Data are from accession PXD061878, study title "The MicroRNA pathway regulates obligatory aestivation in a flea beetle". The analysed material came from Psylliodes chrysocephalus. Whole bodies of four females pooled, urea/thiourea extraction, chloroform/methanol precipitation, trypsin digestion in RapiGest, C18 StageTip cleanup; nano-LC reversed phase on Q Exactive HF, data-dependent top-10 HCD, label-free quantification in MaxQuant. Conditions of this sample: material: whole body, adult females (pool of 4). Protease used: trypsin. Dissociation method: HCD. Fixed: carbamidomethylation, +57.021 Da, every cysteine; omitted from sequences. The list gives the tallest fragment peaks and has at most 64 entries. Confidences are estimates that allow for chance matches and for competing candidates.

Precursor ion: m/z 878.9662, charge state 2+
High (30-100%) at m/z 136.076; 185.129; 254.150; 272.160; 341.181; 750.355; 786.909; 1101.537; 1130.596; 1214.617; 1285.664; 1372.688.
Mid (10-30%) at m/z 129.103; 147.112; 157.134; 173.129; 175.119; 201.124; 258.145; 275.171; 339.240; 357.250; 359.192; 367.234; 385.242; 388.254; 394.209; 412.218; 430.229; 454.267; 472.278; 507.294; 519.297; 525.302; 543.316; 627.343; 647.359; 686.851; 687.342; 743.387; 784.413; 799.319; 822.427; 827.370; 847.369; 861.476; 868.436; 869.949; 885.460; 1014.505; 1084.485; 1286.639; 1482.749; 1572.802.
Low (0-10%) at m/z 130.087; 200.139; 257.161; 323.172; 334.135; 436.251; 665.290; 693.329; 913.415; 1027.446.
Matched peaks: y1-18 at 129.10 | y1-17 at 130.09 | y1 at 147.11 | a2 at 157.13 | int SL-28 at 173.13 | b2 at 185.13 | int SL at 201.12 | b3-18 at 254.15 | y2-18 at 257.16 | y2-17 at 258.15 | b3 at 272.16 | y2 at 275.17 | a4 at 357.25 | int ASLS at 359.19 | b4-18 at 367.23 | b4 at 385.24 | y3 at 388.25 | b5-18 at 454.27 | b5 at 472.28 | y4 at 519.30 | b6-18 at 525.30 | b6 at 543.32 | y5 at 647.36 | y12(2+) at 686.85 | y13(2+) at 743.39 | y6 at 784.41 | y14(2+) at 786.91 | y15(2+) at 822.43 | y7-17 at 868.44 | p-18(2+) at 869.95 | y7 at 885.46 | y8 at 1014.51 | y9 at 1101.54 | y10 at 1214.62 | y11 at 1285.66 | y12 at 1372.69 | b14 at 1482.75 | y14 at 1572.80
Likeliest peptide: IASLSALSETHQMLQK [near certain, 99%]
Mods: none; Chemical formula: C75H129N21O25S; Monoisotopic mass: 1755.9189 Da; Explained intensity: 70%; Backbone bonds with an ion: 15 of 15; Protein: Short-chain specific acyl-CoA dehydrogenase, mitochondrial (PSYICH_LOCUS10428, A0A9P0GGQ0); Specificity: one end was not made by the enzyme; Stretches of unproven order: none